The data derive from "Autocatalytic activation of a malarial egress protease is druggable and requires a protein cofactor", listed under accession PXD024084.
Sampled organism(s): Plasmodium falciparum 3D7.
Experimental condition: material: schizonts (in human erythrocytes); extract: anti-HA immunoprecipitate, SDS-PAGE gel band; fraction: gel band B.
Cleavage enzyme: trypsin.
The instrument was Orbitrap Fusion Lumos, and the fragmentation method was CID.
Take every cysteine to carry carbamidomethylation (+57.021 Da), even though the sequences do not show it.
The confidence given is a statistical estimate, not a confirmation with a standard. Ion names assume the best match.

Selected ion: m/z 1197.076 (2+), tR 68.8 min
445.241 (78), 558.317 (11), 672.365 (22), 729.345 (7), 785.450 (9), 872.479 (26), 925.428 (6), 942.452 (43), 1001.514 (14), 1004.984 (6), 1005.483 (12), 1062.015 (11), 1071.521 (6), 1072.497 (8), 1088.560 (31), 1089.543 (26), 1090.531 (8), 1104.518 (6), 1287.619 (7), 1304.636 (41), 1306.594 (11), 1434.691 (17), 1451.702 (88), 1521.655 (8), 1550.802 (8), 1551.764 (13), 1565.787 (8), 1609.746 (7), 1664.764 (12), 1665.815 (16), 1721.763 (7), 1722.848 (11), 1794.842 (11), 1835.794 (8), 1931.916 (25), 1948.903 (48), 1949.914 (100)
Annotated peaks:
445.241 y4
558.317 y5 +L
672.365 y6 +N
785.450 y7 +L
872.479 y8 +S
1001.514 y9 +E
1088.560 y10 +S
1304.636 y12 +DT
1451.702 y13 +F
1004.984 y18++
729.345 b7
942.452 b9 +NV
1521.655 b14
1721.763 b16 +SL
1835.794 b17 +N
1948.903 b18 +L
1287.619 y12-NH3
1434.691 y13-NH3
925.428 b9-NH3
1071.521 b10-H2O
1072.497 b10-NH3
1931.916 b18-NH3
1005.483 y18++ 13C
1949.914 b18 13C
Best candidate: N[Deamidated]GVISQENVFDTSESLNLPSNK
Confidence: 70%
Other possibilities: NGVISQEN[Deamidated]VFDTSESLNLPSNK - 10%; NGVISQ[Deamidated]ENVFDTSESLNLPSNK - 5%; something else - 15%
Source protein: Serine-repeat antigen protein 6 (SERA6, Q9TY96)
Protein's organism: Plasmodium falciparum
Observed mass: 2392.137 Da